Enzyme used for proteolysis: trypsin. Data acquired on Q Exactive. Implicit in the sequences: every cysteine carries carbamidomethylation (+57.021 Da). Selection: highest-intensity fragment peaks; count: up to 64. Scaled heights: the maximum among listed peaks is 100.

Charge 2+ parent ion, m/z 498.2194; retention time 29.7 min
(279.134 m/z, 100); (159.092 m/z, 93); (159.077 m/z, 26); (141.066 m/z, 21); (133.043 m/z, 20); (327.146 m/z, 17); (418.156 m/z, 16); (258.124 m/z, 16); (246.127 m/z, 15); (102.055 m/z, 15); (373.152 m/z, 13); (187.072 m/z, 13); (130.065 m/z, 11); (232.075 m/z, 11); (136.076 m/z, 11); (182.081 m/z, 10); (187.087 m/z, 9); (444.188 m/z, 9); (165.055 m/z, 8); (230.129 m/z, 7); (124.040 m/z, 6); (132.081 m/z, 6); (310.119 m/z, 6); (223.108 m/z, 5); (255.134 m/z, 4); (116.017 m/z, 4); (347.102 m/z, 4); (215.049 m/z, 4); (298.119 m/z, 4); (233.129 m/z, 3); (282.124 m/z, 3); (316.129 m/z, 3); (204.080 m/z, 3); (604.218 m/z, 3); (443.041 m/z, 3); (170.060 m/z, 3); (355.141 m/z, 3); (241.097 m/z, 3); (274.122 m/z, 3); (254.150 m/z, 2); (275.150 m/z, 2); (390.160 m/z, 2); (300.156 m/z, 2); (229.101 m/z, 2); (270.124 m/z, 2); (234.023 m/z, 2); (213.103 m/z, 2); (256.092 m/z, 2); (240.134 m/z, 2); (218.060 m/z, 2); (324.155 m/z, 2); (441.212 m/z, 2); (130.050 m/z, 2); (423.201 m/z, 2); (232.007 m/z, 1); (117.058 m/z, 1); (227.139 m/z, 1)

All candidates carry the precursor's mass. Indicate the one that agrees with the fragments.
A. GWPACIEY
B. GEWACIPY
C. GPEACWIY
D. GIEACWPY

The answer is B, GEWACIPY.

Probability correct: 0.99
Assigned peaks:
- 279.134: y2
- 159.092: Imm-W
- 159.077: a2
- 133.043: Imm-C(cam)
- 418.156: int WAC
- 258.124: int WA
- 246.127: int CI-CO
- 102.055: Imm-E
- 373.152: b3
- 187.072: b2
- 232.075: int AC
- 136.076: Imm-Y
- 182.081: y1
- 444.188: b4
- 230.129: int WA-CO
- 298.119: int EW-H2O
- 316.129: int EW
- 204.080: int AC-CO
- 604.218: b5
- 355.141: b3-H2O
- 274.122: int CI